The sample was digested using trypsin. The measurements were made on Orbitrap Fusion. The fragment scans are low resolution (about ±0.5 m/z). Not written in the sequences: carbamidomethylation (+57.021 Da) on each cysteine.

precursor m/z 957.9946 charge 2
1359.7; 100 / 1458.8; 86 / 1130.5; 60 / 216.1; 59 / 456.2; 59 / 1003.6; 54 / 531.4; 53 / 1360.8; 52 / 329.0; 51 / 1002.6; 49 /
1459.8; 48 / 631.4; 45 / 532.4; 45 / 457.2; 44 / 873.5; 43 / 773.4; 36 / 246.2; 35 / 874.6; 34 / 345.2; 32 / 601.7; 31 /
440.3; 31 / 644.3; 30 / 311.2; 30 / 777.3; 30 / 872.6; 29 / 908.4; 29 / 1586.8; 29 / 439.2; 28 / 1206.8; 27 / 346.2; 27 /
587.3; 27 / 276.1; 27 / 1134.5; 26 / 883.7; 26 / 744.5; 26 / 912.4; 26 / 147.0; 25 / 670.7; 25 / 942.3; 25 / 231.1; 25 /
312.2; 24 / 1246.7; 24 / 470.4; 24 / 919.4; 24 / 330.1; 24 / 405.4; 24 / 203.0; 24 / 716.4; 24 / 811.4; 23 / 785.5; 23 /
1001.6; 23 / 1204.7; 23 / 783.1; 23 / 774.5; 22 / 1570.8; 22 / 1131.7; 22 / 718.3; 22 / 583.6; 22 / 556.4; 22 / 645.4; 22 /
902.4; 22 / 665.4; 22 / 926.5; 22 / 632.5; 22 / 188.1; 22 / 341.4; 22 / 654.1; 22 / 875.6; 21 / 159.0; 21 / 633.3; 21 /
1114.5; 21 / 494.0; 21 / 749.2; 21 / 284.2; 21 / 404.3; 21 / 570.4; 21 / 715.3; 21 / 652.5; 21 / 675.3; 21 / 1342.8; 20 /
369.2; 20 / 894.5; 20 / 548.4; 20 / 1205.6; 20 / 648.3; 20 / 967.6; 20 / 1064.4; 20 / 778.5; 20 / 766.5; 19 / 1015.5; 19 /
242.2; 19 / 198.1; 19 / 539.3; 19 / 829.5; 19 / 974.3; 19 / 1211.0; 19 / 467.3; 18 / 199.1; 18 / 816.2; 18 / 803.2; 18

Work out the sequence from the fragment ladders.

Precursor record: m/z 957.9946 | charge 2+ | neutral mass 1913.975 Da.

The y ladder begins at 19.018 (water plus a proton) and is read from the C-terminus:
y1 147.0: +128.0 = K/Q
y2 246.2: +99.2 = V
y3 345.2: +99.0 = V
y4 531.4: +186.2 = W
y5 644.3: +112.9 = L/I
y6 773.4: +129.1 = E
y7 872.6: +99.2 = V
y8 1001.6: +129.0 = E
y9 1130.5: +128.9 = E
y11 1359.7: +229.2 = a gap, perhaps D + N, or K/Q + T
y12 1458.8: +99.1 = V
y13 1586.8: +128.0 = K/Q
MH+ exceeds the last y ion by 328.2, corresponding to a gap, not read here

The b ions, taken from the N-terminus, build up from a proton (1.007):
b2 216.1: +215.1 = a gap, perhaps K/Q + S, or N + T
b3 329.0: +112.9 = L/I
b5 556.4: +227.4 = a gap, perhaps A + R, or K/Q + V, or L/I + N
b7 785.5: +229.1 = a gap, perhaps D + N, or K/Q + T
b? 1570.8: +785.3 = a gap, not read here
Taking water and the last b ion from MH+ leaves 326.2 = possibly Y + Y

These singly charged ions give only part of the sequence: (215.1 Da)L(K/Q)V(229.1 Da)EEVELWVV(K/Q). Leu and Ile weigh the same, so both are written L.

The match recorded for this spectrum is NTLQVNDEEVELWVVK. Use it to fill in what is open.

NT weighs 215.091, for the gap of 215.1.
ND weighs 229.070, for the gap of 229.1.
The whole peptide comes to 1913.973 Da, against 1913.975 measured.

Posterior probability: 0.99
Peak assignments: 147.0 [y1+], 159.0 [immonium W], 188.1 [a2+], 198.1 [b2-H2O+], 216.1 [b2+], 246.2 [y2+], 311.2 [b3-H2O+], 329.0 [b3+], 345.2 [y3+], 439.2 [b4-H2O+], 440.3 [b4-NH3+], 531.4 [y4+], 539.3 [b5-NH3+], 556.4 [b5+], 644.3 [y5+], 773.4 [y6+], 774.5 [y6+ iso1], 785.5 [b7+], 872.6 [y7+], 1001.6 [y8+], 1130.5 [y9+], 1359.7 [y11+], 1360.8 [y11+ iso1], 1458.8 [y12+], 1459.8 [y12+ iso1], 1570.8 [b13+], 1586.8 [y13+]